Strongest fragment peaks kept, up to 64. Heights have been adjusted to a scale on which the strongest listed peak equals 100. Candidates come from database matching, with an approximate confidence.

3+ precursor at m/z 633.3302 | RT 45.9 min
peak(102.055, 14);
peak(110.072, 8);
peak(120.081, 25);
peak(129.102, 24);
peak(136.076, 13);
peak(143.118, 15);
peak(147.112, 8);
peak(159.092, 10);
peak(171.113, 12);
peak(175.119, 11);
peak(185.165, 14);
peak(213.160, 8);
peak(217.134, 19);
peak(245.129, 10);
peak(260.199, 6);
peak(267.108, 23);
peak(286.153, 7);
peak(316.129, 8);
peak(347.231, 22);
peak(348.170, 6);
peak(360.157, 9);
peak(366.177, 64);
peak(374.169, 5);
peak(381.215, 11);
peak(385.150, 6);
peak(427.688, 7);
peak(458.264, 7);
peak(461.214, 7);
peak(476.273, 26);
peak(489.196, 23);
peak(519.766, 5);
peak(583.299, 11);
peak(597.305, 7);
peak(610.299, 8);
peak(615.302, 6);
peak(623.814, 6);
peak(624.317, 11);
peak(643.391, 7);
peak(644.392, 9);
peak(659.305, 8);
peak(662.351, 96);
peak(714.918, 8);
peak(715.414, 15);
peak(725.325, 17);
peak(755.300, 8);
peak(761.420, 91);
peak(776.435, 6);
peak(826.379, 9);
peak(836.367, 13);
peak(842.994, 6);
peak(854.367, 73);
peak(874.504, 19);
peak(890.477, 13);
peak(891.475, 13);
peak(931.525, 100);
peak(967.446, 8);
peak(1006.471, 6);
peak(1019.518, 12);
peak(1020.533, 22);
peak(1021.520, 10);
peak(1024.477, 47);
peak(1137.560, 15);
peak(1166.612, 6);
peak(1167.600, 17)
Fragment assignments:
| m/z | ion |
|---|---|
| 147.112 | y1 |
| 260.199 | y2 |
| 347.231 | y3 |
| 476.273 | y4 |
| 662.351 | y5 |
| 761.420 | y6 |
| 381.215 | y6++ |
| 874.504 | y7 |
| 931.525 | y8 |
| 267.108 | b2 |
| 366.177 | b3 |
| 610.299 | b5 |
| 725.325 | b6 |
| 854.367 | b7 |
| 427.688 | b7++ |
| 967.446 | b8 |
| 1024.477 | b9 |
| 1137.560 | b10 |
| 129.102 | y1-H2O |
| 458.264 | y4-H2O |
| 348.170 | b3-H2O |
| 836.367 | b7-H2O |
| 1006.471 | b9-H2O |
| 102.055 | a1 |
| 826.379 | a7 |
| 143.118 | int IG-CO |
| 171.113 | int IG |
| 185.165 | int IV-CO |
| 213.160 | int IV |
| 217.134 | int PF-CO |
| 245.129 | int PF |
| 286.153 | int VW |
| 316.129 | int WE |
| 360.157 | int PFD |
| 489.196 | int PFDE |
| 659.305 | int PFDEIG |
| 110.072 | immonium H |
| 120.081 | immonium F |
| 159.092 | immonium W |
Assignment: EHVPFDEIGIVWESIK
Probability: 99%
Runners-up: -
Mods: none | Formula: C89H132N20O26 | Monoisotopic mass: 1896.9622 Da | Protein match: PA14 domain-containing protein (Amuc_1246, B2URI6) | Protein positions: 400-415 | Precursor neutral mass: 1896.969 Da | Order taken from the database: E1-H2, P4-F5

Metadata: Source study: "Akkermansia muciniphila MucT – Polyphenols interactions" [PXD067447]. The sample was obtained from Akkermansia muciniphila ATCC BAA-835. Proteins were proteolysed with trypsin. Instrument and fragmentation method: Orbitrap Exploris 480, HCD.